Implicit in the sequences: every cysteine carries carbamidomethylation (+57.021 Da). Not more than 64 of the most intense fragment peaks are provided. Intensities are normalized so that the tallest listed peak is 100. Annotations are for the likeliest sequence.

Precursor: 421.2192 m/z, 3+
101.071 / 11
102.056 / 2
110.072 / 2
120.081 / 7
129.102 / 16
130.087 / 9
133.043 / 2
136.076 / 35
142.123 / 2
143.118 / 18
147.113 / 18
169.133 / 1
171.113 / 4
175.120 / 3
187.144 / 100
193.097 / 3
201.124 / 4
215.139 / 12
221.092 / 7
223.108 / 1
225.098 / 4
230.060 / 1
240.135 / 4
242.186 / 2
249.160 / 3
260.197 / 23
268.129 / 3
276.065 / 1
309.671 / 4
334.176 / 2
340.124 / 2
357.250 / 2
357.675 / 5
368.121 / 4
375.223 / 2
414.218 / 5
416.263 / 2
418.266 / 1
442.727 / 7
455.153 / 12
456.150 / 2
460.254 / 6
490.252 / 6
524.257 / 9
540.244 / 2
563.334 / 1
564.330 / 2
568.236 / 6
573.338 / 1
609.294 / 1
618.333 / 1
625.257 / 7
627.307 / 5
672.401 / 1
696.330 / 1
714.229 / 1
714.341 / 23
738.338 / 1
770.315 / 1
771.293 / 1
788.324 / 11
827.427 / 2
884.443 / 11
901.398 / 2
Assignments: y1 (147.11), y2 (260.20), y3 (375.22), y4 (490.25), y5 (627.31), y6 (714.34), y6^2+ (357.68), y7 (827.43), y7^2+ (414.22), y8 (884.44), y8^2+ (442.73), y9^2+ (524.26), b2 (215.14), y1-18 (129.10), y1-17 (130.09), y2-18 (242.19), y5-18 (609.29), y6-18 (696.33), a2 (187.14), int. GI-28 (143.12), int. GI (171.11), int. YG-28 (193.10), int. IS (201.12), int. YG (221.09), int. SH (225.10), int. LYG (334.18), int. SHD (340.12), int. HDD (368.12), int. SHDD (455.15), imm H (110.07), imm Y (136.08)
Possible peptides:
  TLYGISHDDLK	confident
Modified residues: none
Formula: C56H88N14O19
Monoisotopic mass: 1260.6350 Da
Mass error: +0.6 ppm
Share of listed intensity explained: 78%
From protein: U5 small nuclear ribonucleoprotein 200 kDa helicase (SNRNP200, O75643)
Location: 934-944
Neutral mass: 1260.636 Da
Stretches of unproven order: T1-L2

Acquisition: The biological source of the sample is Homo sapiens. The sample: run type: fraction series; strain: Hep3B; material: cells; health: hepatocellular carcinoma; method: Q Exactive, data-dependent LC-MS/MS; fraction: fraction 1. Fragment ions were generated by HCD.